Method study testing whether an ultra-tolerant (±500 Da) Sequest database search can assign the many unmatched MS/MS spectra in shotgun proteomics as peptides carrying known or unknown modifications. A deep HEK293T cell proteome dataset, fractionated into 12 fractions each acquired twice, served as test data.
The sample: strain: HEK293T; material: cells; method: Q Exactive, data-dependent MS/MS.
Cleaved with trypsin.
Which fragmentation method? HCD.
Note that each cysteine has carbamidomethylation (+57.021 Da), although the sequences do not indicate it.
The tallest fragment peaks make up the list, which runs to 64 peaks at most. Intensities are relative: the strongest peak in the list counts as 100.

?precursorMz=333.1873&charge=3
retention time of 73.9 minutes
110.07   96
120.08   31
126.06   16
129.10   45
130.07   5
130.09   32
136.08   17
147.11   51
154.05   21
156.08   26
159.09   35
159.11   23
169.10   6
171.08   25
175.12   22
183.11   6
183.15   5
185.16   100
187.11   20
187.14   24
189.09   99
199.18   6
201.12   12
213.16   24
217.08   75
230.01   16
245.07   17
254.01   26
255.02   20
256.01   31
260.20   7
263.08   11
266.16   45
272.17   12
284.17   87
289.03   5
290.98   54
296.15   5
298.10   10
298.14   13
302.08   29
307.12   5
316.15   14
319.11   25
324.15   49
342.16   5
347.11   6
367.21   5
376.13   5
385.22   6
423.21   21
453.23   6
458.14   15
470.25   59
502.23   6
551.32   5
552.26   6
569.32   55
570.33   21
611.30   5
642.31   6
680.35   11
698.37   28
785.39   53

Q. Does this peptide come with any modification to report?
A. Nope.

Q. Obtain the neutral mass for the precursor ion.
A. 996.540 Da, the result of (m/z minus 1.00728) times 3.

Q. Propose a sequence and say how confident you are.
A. LVSEVWHK - 0.99

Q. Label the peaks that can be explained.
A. 110.07 immonium H | 129.10 y1-H2O | 130.09 y1-NH3 | 147.11 y1 | 159.09 immonium W | 185.16 a2 | 213.16 b2 | 266.16 y2-H2O | 284.17 y2 | 298.14 int. VSE-H2O | 316.15 int. VSE | 423.21 int. VWH | 453.23 y3-NH3 | 470.25 y3 | 502.23 int. SEVW | 552.26 int. EVWH | 569.32 y4 | 680.35 y5-H2O | 698.37 y5 | 785.39 y6